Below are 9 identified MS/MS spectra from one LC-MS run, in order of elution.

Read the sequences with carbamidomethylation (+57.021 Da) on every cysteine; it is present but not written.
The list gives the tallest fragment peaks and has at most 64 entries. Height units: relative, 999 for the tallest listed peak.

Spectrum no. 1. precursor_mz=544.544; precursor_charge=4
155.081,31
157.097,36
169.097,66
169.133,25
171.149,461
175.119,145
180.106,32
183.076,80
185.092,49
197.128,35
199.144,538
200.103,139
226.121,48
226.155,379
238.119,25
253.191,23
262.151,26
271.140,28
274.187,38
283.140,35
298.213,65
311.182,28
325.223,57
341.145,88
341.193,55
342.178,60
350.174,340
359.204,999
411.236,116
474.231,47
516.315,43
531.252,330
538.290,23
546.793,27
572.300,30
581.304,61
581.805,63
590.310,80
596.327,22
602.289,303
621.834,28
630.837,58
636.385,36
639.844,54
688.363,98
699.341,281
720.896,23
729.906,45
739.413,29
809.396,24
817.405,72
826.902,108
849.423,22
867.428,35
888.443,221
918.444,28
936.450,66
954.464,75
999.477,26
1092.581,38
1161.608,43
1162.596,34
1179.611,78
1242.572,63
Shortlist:
1. VVVPKPGAGKPSAGGSSPAGDPSR (90%)
Modified residues: none
Peak identities: 155.081 internal PG, 157.097 internal PS-CO, 169.097 internal PA, 169.133 internal VP-CO, 171.149 a2+, 175.119 y1+, 180.106 y3++, 185.092 internal PS, 197.128 internal VP, 199.144 b2+, 226.155 internal PK, 262.151 y2+, 283.140 internal PGAG, 298.213 b3+, 325.223 internal VPK, 341.145 internal PAGD, 341.193 y3-H2O+, 342.178 y3-NH3+, 350.174 y7++, 359.204 y3+, 411.236 internal PGAGK, 474.231 y4+, 531.252 y5+, 602.289 y6+, 699.341 y7+, 729.906 b17-H2O++, 826.902 y19++, 1242.572 y14+

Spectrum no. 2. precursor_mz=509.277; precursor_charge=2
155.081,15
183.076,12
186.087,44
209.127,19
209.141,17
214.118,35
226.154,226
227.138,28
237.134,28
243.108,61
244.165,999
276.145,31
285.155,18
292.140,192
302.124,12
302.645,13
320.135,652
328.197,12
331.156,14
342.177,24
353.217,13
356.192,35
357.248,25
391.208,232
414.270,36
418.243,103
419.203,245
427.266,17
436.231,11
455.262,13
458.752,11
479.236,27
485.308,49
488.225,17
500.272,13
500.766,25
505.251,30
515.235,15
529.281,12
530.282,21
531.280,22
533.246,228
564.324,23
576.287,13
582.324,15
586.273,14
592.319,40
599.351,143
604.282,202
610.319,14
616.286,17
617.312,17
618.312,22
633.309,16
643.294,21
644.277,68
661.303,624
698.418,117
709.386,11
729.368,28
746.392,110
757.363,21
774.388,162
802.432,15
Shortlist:
1. [Gln->pyro-Glu]-QAHVNAGLPK (99%)
Modified residues: cyclisation to pyroglutamate on the N-terminus
Peak identities: 155.081 a2+, 183.076 b2+, 186.087 internal NA, 209.141 internal HV-CO, 214.118 internal VN, 226.154 y2-H2O+, 227.138 y2-NH3+, 237.134 internal HV, 243.108 internal NAG, 244.165 y2+, 285.155 internal VNA, 292.140 a3+, 302.124 b3-H2O+, 302.645 b6++, 320.135 b3+, 331.156 b7++, 342.177 internal VNAG, 356.192 internal NAGL, 357.248 y3+, 391.208 a4+, 414.270 y4+, 418.243 y8++, 419.203 b4+, 485.308 y5+, 500.272 precursor-H2O++, 500.766 precursor-NH3++, 505.251 a5+, 515.235 b5-H2O+, 533.246 b5+, 576.287 a6+, 582.324 y6-NH3+, 586.273 b6-H2O+, 599.351 y6+, 604.282 b6+, 633.309 a7+, 643.294 b7-H2O+, 644.277 b7-NH3+, 661.303 b7+, 698.418 y7+, 746.392 a8+, 757.363 b8-NH3+, 774.388 b8+

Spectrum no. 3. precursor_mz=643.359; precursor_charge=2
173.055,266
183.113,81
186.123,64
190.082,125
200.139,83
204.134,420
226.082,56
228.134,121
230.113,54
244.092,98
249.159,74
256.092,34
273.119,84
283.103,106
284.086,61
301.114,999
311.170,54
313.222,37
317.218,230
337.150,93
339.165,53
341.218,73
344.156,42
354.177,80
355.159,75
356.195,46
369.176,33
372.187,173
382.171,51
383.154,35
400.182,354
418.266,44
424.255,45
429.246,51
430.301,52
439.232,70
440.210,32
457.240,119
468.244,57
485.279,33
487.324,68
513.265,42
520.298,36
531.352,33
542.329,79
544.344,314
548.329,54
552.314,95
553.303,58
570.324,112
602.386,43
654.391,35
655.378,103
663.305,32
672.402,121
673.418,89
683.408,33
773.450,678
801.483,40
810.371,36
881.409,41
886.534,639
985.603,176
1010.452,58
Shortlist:
1. GDQVITQGGLIGK (99%)
Modified residues: none
Peak identities: 173.055 b2+, 186.123 y2-H2O+, 200.139 internal QV-CO, 204.134 y2+, 228.134 internal QV, 230.113 internal TQ, 244.092 internal DQ, 273.119 a3+, 283.103 b3-H2O+, 284.086 b3-NH3+, 301.114 b3+, 317.218 y3+, 341.218 internal QVI, 344.156 internal TQGG, 356.195 internal QGGL, 372.187 a4+, 382.171 b4-H2O+, 383.154 b4-NH3+, 400.182 b4+, 430.301 y4+, 487.324 y5+, 513.265 b5+, 544.344 y6+, 548.329 y11-H2O++, 655.378 y7-NH3+, 672.402 y7+, 773.450 y8+, 886.534 y9+, 985.603 y10+

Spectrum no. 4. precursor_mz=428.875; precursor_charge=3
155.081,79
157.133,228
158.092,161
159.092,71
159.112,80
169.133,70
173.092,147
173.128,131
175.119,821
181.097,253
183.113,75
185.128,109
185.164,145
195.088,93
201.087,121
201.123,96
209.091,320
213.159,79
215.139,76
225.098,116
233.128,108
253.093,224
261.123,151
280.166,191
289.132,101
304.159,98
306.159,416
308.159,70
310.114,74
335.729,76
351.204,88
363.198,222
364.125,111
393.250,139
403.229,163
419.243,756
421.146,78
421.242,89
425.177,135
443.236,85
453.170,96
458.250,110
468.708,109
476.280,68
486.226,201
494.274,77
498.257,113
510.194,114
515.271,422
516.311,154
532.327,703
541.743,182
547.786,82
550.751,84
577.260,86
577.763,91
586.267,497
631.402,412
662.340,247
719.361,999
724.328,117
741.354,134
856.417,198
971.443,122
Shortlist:
1. IAEDHGFGPWR (99%)
Modified residues: none
Peak identities: 157.133 a2+, 158.092 y1-NH3+, 159.092 Imm-W, 175.119 y1+, 185.128 b2+, 310.114 internal DHG, 453.170 internal AEDH, 458.250 y3+, 486.226 y8++, 515.271 y4+, 541.743 y9-H2O++, 550.751 y9++, 577.260 y10-H2O++, 577.763 y10-H2O++ M+1, 586.267 y10++, 662.340 y5+, 719.361 y6+, 856.417 y7+, 971.443 y8+

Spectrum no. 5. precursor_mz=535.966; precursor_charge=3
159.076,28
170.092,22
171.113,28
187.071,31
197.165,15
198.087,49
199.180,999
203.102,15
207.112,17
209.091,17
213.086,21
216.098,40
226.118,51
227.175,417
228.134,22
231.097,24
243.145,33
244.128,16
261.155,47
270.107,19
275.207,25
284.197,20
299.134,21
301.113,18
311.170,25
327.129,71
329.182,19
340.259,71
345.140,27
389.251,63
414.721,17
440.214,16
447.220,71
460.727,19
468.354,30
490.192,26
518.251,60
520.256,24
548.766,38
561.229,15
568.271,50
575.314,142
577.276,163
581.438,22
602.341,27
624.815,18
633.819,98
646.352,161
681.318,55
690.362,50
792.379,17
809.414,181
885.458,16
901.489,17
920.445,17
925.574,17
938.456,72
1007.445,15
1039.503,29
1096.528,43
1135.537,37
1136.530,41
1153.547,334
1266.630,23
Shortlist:
1. LILIGGTEYAGENKK (99%)
Modified residues: none
Peak identities: 159.076 internal GT, 171.113 internal IG, 187.071 internal GE, 198.087 internal GGT-H2O, 199.180 a2+, 203.102 internal TE-CO, 213.086 internal TE-H2O, 216.098 internal GGT, 227.175 b2+, 228.134 internal IGG, 231.097 internal TE, 243.145 internal NK, 275.207 y2+, 284.197 internal LIG, 301.113 internal GEN, 329.182 internal IGGT, 340.259 b3+, 345.140 internal GGTE, 389.251 y3+, 460.727 y8-H2O++, 520.256 y9++, 548.766 y10++, 568.271 y11-H2O++, 575.314 y5+, 577.276 y11++, 624.815 y12-H2O++, 633.819 y12++, 646.352 y6+, 690.362 y13++, 809.414 y7+, 920.445 y8-H2O+, 938.456 y8+, 1039.503 y9+, 1096.528 y10+, 1135.537 y11-H2O+, 1136.530 y11-NH3+, 1153.547 y11+, 1266.630 y12+

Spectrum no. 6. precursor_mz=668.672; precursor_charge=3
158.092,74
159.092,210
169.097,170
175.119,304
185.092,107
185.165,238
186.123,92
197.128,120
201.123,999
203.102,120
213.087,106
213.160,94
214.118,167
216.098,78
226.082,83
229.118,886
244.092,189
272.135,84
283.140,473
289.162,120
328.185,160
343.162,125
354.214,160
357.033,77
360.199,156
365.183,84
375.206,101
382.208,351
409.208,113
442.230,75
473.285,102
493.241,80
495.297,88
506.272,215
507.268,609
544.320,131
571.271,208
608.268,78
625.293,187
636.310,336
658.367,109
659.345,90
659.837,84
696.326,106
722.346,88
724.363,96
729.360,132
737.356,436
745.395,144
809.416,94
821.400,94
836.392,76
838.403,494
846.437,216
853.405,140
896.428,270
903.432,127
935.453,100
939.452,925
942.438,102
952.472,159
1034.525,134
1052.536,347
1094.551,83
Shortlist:
1. DLVNEPANVLTTTEFANR (99%)
Modified residues: none
Peak identities: 158.092 y1-NH3+, 169.097 internal PA, 175.119 y1+, 185.092 internal TT-H2O, 185.165 internal LV-CO, 186.123 internal VN-CO, 201.123 a2+, 203.102 internal TT, 213.160 internal LV, 214.118 internal VN, 216.098 internal NE-CO, 226.082 internal NE-H2O, 229.118 b2+, 244.092 internal NE, 272.135 y2-NH3+, 283.140 internal PAN, 289.162 y2+, 328.185 b3+, 343.162 internal VNE, 360.199 y3+, 382.208 internal PANV, 442.230 b4+, 507.268 y4+, 571.271 b5+, 636.310 y5+, 659.837 y12-H2O++, 737.356 y6+, 838.403 y7+, 853.405 b8+, 935.453 b9-NH3+, 939.452 y8+, 952.472 b9+, 1034.525 y9-H2O+, 1052.536 y9+

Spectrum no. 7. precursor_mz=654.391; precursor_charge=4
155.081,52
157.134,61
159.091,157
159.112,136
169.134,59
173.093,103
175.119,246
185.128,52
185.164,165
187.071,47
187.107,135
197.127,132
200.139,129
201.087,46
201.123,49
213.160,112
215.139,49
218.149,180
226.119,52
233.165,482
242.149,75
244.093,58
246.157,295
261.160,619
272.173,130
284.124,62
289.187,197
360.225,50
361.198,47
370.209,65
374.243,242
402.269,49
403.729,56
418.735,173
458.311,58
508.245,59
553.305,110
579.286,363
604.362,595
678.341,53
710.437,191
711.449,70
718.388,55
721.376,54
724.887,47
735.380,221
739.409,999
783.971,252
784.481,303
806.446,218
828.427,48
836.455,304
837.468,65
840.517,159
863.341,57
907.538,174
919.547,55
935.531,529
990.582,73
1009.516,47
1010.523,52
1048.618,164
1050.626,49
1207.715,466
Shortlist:
1. SVIRPADPVLFLVPQDRPLVIAAK (90%)
Modified residues: none
Peak identities: 157.134 internal IA-CO, 159.112 a2+, 169.134 internal PV-CO, 185.128 internal IA, 185.164 internal VI-CO, 187.071 internal AD, 187.107 b2+, 197.127 internal PV, 200.139 y2-H2O+, 201.123 y2-NH3+, 213.160 internal VI, 218.149 y2+, 226.119 internal PQ, 233.165 internal LF-CO, 244.093 internal QD, 261.160 internal LF, 284.124 internal PAD, 289.187 y3+, 360.225 internal VLF, 370.209 b7++, 374.243 internal LFL, 402.269 y4+, 418.735 b8++, 604.362 y11++, 710.437 y13++, 739.409 b7+, 783.971 y14++, 836.455 b8+, 840.517 y15++, 907.538 a9+, 935.531 b9+, 1048.618 b10+, 1207.715 y11+

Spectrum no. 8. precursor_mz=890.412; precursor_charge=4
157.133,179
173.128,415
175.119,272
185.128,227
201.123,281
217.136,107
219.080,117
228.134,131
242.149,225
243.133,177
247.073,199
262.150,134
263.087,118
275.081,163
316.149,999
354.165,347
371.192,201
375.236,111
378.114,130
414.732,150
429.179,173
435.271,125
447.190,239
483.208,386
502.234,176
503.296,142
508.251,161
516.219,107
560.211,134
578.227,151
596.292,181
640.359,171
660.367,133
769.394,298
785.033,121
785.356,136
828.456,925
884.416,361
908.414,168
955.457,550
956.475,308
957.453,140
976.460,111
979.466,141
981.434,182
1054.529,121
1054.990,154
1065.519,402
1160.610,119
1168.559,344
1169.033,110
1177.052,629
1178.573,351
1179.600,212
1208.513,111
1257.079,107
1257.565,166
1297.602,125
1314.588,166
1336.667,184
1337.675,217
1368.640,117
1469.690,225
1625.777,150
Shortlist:
1. SLDMMLGALNCPFGTGHMGVTAENVADEHQISR (99%)
Modified residues: only the fixed ones
Peak identities: 173.128 a2+, 175.119 y1+, 201.123 b2+, 219.080 internal DM-CO, 228.134 internal LN, 242.149 internal QI, 247.073 internal DM, 262.150 y2+, 263.087 internal MM, 275.081 internal NC, 316.149 b3+, 375.236 y3+, 378.114 internal DMM, 429.179 b4-H2O+, 447.190 b4+, 503.296 y4+, 508.251 internal EHQI, 560.211 b5-H2O+, 578.227 b5+, 640.359 y5+, 769.394 y6+, 785.033 y22+++, 884.416 y7+, 955.457 y8+, 1054.529 y9+, 1054.990 y20++, 1168.559 y10+, 1177.052 y22++, 1257.079 y23++, 1297.602 y11+, 1368.640 y12+, 1469.690 y13+, 1625.777 y15+
Looks chimeric with: ALADAGTISAEDLDLFR/2 at m/z 889.45, with 185.128 b2+, 371.192 b4+, 435.271 y3+, 1065.519 y9+, 1336.667 y12+

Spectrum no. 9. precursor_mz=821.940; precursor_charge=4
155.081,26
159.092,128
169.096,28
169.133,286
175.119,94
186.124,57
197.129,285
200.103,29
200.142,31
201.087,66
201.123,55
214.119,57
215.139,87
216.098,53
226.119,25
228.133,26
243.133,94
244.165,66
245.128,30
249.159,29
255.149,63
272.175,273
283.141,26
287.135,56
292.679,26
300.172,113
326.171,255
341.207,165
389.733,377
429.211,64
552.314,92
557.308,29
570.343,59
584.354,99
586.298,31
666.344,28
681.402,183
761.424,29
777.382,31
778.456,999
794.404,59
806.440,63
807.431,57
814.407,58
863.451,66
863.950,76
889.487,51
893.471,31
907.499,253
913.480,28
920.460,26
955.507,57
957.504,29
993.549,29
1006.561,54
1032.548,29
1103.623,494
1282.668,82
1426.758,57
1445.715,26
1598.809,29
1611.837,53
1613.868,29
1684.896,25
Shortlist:
1. WLEGVTFSPDRPLINVSQAAPVEPPPQALR (90%)
Modified residues: none
Peak identities: 159.092 Imm-W, 169.096 internal AP, 169.133 internal PV-CO, 175.119 y1+, 186.124 internal NV-CO, 197.129 internal PV, 200.103 internal QA, 201.123 internal VT, 214.119 internal NV, 215.139 internal LE-CO, 216.098 internal SQ, 226.119 internal PQ, 228.133 internal IN, 243.133 internal LE, 272.175 a2+, 287.135 internal SQA, 292.679 y5++, 300.172 b2+, 326.171 internal PVE, 341.207 y6++, 389.733 y7++, 429.211 b3+, 552.314 y10++, 584.354 y5+, 681.402 y6+, 761.424 y7-NH3+, 778.456 y7+, 806.440 b14++, 863.451 b15++, 863.950 b15++ M+1, 889.487 y8-H2O+, 907.499 y8+, 920.460 b8+, 1006.561 y9+, 1103.623 y10+, 1611.837 b14+

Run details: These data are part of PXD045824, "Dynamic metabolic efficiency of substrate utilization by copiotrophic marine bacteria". Species in the dataset: Alteromonas macleodii and Ruegeria pomeroyi DSS-3. Sample conditions: strain: DSS-3; material: cells; medium: acetate. enzyme=trypsin. Acquisition instrument: Orbitrap Fusion.